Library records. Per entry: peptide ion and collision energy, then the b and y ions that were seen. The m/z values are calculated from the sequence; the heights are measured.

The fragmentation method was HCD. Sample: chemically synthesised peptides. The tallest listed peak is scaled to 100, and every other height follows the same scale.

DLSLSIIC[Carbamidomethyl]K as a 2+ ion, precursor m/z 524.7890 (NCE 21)
```text
147.113, 5 <y1>
229.118, 45 <b2>
307.143, 8 <y2>
316.150, 19 <b3>
367.217, 1 <y6^2>
410.733, 8 <y7^2>
420.228, 10 <y3>
429.234, 4 <b4>
467.276, 2 <y8^2>
533.312, 9 <y4>
620.344, 48 <y5>
629.350, 2 <b6>
733.428, 24 <y6>
742.435, 2 <b7>
820.460, 100 <y7>
902.465, 1 <b8>
```

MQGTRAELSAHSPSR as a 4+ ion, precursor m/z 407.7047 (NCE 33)
```text
175.119, 26 <y1>
180.106, 3 <y3^2>
260.106, 7 <b2>
262.151, 3 <y2>
292.151, 29 <y5^2>
327.670, 5 <y6^2>
359.204, 63 <y3>
371.186, 8 <y7^2>
418.175, 6 <b4>
427.728, 4 <y8^2>
444.224, 2 <b8^2>
446.236, 100 <y4>
456.223, 8 <b13^3>
456.904, 17 <y13^3>
492.249, 2 <y9^2>
499.590, 11 <y14^3>
527.767, 3 <y10^2>
583.295, 30 <y5>
654.332, 9 <y6>
656.342, 3 <y12^2>
684.853, 5 <y13^2>
741.364, 10 <y7>
```

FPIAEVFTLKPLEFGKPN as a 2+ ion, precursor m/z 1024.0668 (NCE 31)
```text
133.061, 3 <y1>
230.114, 100 <y2>
245.128, 38 <b2>
358.208, 31 <y3>
358.213, 31 <b3>
415.230, 13 <y4>
429.250, 25 <b4>
515.290, 3 <y9^2>
558.292, 44 <b5>
562.298, 16 <y5>
657.361, 49 <b6>
691.341, 4 <y6>
695.890, 2 <y12^2>
745.424, 1 <y13^2>
804.425, 13 <y7>
804.429, 13 <b7>
809.946, 2 <y14^2>
816.955, 2 <b14^2>
845.464, 9 <y15^2>
845.466, 9 <b15^2>
901.478, 46 <y8>
905.477, 9 <b8>
909.514, 24 <b16^2>
950.533, 7 <y17^2>
958.040, 3 <b17^2>
1018.561, 12 <b9>
1029.573, 22 <y9>
1142.657, 10 <y10>
1146.656, 8 <b10>
1243.704, 18 <y11>
1243.708, 18 <b11>
1356.793, 3 <b12>
1390.773, 32 <y12>
1489.841, 9 <y13>
1618.884, 4 <y14>
1632.904, 3 <b14>
1689.921, 6 <y15>
1689.925, 6 <b15>
1818.020, 5 <b16>
```

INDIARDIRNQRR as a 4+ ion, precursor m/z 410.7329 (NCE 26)
```text
175.119, 7 <y1>
228.134, 1 <b2>
281.507, 27 <y6^3>
343.161, 1 <b3>
395.562, 1 <y9^3>
421.757, 33 <y6^2>
433.257, 7 <y10^3>
456.251, 1 <b8^2>
471.599, 17 <y11^3>
489.271, 1 <b12^3>
509.613, 100 <y12^3>
591.323, 1 <b10^2>
798.410, 5 <b7>
```

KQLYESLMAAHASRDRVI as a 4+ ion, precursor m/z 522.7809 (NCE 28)
```text
132.102, 4 <y1>
257.161, 2 <b2>
318.514, 1 <y8^3>
331.679, 1 <b5^2>
342.193, 2 <y9^3>
365.872, 5 <y10^3>
370.245, 3 <b3>
375.195, 2 <b6^2>
408.738, 3 <y7^2>
409.552, 14 <y11^3>
447.247, 4 <y12^3>
476.258, 3 <y13^3>
477.267, 8 <y8^2>
512.786, 23 <y9^2>
519.272, 4 <y14^3>
533.308, 6 <b4>
548.305, 76 <y10^2>
613.825, 100 <y11^2>
662.351, 9 <b5>
670.367, 13 <y12^2>
713.883, 15 <y13^2>
749.383, 21 <b6>
778.404, 5 <y14^2>
859.936, 3 <y15^2>
862.467, 13 <b7>
993.507, 2 <b8>
```

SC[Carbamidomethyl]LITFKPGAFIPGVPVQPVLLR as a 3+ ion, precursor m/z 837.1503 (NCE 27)
```text
175.119, 2 <y1>
248.070, 17 <b2>
288.203, 2 <y2>
299.208, 1 <y5^2>
361.154, 26 <b3>
363.237, 1 <y6^2>
401.287, 1 <y3>
412.771, 1 <y7^2>
461.298, 51 <y8^2>
474.238, 10 <b4>
500.355, 1 <y4>
510.832, 4 <y9^2>
538.284, 1 <b10^2>
575.286, 5 <b5>
587.869, 66 <y11^2>
597.408, 20 <y5>
611.818, 6 <b11^2>
644.411, 3 <y12^2>
668.360, 3 <b12^2>
716.886, 1 <b13^2>
722.354, 5 <b6>
725.467, 9 <y6>
745.397, 2 <b14^2>
794.931, 1 <b15^2>
824.535, 4 <y7>
830.501, 2 <y16^2>
850.449, 2 <b7>
894.548, 2 <y17^2>
921.588, 100 <y8>
968.083, 2 <y18^2>
1004.523, 1 <b9>
1018.606, 7 <y19^2>
1020.656, 2 <y9>
1075.148, 4 <y20^2>
1077.678, 5 <y10>
1131.690, 3 <y21^2>
1174.731, 54 <y11>
1222.629, 15 <b11>
1287.815, 1 <y12>
1335.713, 27 <b12>
1434.883, 1 <y13>
1489.787, 1 <b14>
1562.942, 1 <y15>
1588.856, 5 <b15>
1659.995, 1 <y16>
```

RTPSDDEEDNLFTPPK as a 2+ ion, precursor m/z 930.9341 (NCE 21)
```text
244.166, 8 <y2>
341.218, 100 <y3>
442.266, 13 <y4>
557.268, 29 <b5>
589.334, 4 <y5>
636.771, 6 <b11^2>
672.295, 13 <b6>
760.829, 4 <b13^2>
809.355, 6 <b14^2>
816.461, 19 <y7>
1045.407, 22 <b9>
1189.573, 10 <y10>
1304.600, 21 <y11>
1419.602, 10 <b12>
1520.650, 56 <b13>
```

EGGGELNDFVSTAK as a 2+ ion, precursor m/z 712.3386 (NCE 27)
```text
147.113, 24 <y1>
187.071, 21 <b2>
218.150, 14 <y2>
244.093, 33 <b3>
301.114, 10 <b4>
319.198, 16 <y3>
406.230, 68 <y4>
430.157, 10 <b5>
497.764, 4 <y9^2>
505.298, 21 <y5>
543.241, 4 <b6>
562.285, 4 <y10^2>
619.307, 6 <y12^2>
652.366, 28 <y6>
767.393, 41 <y7>
881.436, 100 <y8>
994.520, 71 <y9>
1018.448, 10 <b10>
1123.563, 11 <y10>
1180.584, 10 <y11>
1237.606, 8 <y12>
```

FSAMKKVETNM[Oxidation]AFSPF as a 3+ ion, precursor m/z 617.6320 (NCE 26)
```text
166.086, 13 <y1>
235.108, 1 <b2>
263.139, 100 <y2>
350.171, 12 <y3>
437.185, 2 <b4>
461.247, 1 <b8^2>
565.280, 1 <b5>
568.792, 3 <b10^2>
642.310, 9 <b11^2>
677.828, 13 <b12^2>
751.363, 10 <b13^2>
773.376, 1 <y13^2>
792.444, 2 <b7>
794.879, 37 <b14^2>
921.486, 1 <b8>
1136.577, 1 <b10>
1283.612, 1 <b11>
```

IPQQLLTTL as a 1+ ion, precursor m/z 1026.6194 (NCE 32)
```text
211.144, 9 <b2>
339.203, 11 <b3>
467.261, 100 <b4>
580.345, 69 <b5>
693.429, 16 <b6>
794.477, 3 <b7>
895.525, 4 <b8>
913.535, 7 <y8>
```

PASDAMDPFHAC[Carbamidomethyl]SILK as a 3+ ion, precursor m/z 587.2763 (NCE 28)
```text
147.113, 34 <y1>
169.097, 45 <b2>
187.144, 5 <y3^2>
256.129, 14 <b3>
260.197, 11 <y2>
371.156, 9 <b4>
414.723, 24 <y7^2>
488.258, 8 <y8^2>
535.224, 7 <b10^2>
536.784, 95 <y9^2>
594.298, 11 <y10^2>
620.344, 12 <y5>
659.818, 9 <y11^2>
688.261, 36 <b7>
691.381, 16 <y6>
694.274, 8 <b13^2>
695.336, 24 <y12^2>
752.850, 19 <y13^2>
796.366, 100 <y14^2>
828.440, 24 <y7>
831.884, 73 <y15^2>
1072.561, 9 <y9>
```

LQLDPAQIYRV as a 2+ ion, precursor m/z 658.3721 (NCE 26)
```text
242.150, 86 <b2>
274.187, 4 <y2>
355.234, 12 <b3>
423.745, 11 <y7^2>
437.251, 8 <y3>
470.261, 18 <b4>
481.259, 2 <y8^2>
537.801, 1 <y9^2>
550.335, 8 <y4>
567.314, 1 <b5>
599.833, 2 <b10^2>
601.830, 5 <y10^2>
638.351, 2 <b6>
678.393, 5 <y5>
749.430, 4 <y6>
766.409, 3 <b7>
846.483, 100 <y7>
879.493, 2 <b8>
961.510, 41 <y8>
1042.557, 1 <b9>
1074.594, 76 <y9>
1202.653, 1 <y10>
```

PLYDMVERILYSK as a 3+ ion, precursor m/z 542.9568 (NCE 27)
```text
147.113, 3 <y1>
211.144, 17 <b2>
234.145, 7 <y2>
397.208, 3 <y3>
489.234, 3 <b4>
559.289, 3 <b9^2>
569.818, 18 <y9^2>
615.831, 4 <b10^2>
627.332, 13 <y10^2>
708.863, 100 <y11^2>
765.405, 46 <y12^2>
```

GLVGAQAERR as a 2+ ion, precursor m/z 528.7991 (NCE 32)
```text
171.113, 47 <b2>
175.119, 78 <y1>
270.181, 20 <b3>
327.203, 12 <b4>
330.183, 5 <y5^2>
331.220, 100 <y2>
365.701, 7 <y6^2>
394.212, 31 <y7^2>
398.240, 14 <b5>
443.746, 68 <y8^2>
460.263, 5 <y3>
500.288, 13 <y9^2>
526.298, 7 <b6>
531.300, 12 <y4>
597.336, 5 <b7>
659.358, 9 <y5>
726.378, 21 <b8>
730.395, 8 <y6>
787.417, 39 <y7>
882.479, 33 <b9>
886.485, 9 <y8>
```